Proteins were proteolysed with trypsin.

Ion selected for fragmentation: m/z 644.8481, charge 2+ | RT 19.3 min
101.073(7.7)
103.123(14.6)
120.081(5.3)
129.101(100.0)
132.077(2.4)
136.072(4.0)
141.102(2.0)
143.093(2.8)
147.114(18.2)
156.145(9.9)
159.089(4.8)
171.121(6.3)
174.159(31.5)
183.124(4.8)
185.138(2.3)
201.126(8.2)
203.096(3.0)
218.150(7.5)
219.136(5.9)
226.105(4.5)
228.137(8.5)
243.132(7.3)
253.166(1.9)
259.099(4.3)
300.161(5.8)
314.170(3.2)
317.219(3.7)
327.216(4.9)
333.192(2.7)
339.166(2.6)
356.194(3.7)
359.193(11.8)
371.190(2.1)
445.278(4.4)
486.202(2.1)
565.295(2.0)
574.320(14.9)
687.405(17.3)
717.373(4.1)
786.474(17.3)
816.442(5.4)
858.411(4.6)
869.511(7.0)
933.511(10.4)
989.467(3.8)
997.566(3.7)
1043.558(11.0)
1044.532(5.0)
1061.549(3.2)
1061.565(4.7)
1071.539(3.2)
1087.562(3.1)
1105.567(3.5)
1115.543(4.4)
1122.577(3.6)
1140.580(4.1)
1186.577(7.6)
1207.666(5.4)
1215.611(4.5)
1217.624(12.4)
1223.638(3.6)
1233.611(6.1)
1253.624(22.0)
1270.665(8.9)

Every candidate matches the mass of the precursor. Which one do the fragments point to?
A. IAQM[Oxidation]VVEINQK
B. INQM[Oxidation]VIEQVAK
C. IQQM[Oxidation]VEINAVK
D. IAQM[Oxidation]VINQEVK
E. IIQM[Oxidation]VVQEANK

It is B, INQM[Oxidation]VIEQVAK. Matched b and y ions stand at 1 for A, 12 for B, 2 for C, 1 for D and 1 for E.

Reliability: very strong
Peak assignments: 129.10: y1-H2O, 147.11: y1, 201.13: y2-NH3, 218.15: y2, 228.14: b2, 317.22: y3, 339.17: b3-NH3, 356.19: b3, 371.19: internal IEQ, 445.28: y4, 486.20: b4-NH3, 574.32: y5, 687.41: y6, 786.47: y7, 869.51: y8-CH4SO, 933.51: y8, 997.57: y9-CH4SO, 1043.56: y9-H2O, 1044.53: y9-NH3, 1061.57: y9, 1071.54: b9